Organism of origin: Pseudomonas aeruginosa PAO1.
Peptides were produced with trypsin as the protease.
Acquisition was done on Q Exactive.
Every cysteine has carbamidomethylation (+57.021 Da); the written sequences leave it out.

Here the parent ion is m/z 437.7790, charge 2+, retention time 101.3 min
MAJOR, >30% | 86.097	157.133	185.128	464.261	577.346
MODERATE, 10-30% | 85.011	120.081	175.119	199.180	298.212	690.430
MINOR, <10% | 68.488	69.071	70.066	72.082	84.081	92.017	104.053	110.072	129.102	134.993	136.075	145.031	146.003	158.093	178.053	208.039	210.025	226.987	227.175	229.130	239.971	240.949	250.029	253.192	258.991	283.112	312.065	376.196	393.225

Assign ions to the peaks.
m/z 86.097: imm(L/I)
m/z 120.081: imm(F)
m/z 157.133: a2
m/z 158.093: y1-NH3
m/z 175.119: y1
m/z 185.128: b2
m/z 199.180: LI-CO internal
m/z 227.175: LI internal
m/z 229.130: y2-NH3
m/z 298.212: b3
m/z 376.196: y3-NH3
m/z 393.225: y3
m/z 464.261: y4
m/z 577.346: y5
m/z 690.430: y6

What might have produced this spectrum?
ALILAFAR, 98%

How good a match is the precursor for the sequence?
Referenced to the computed m/z of 437.7791, the error is -0.2 ppm.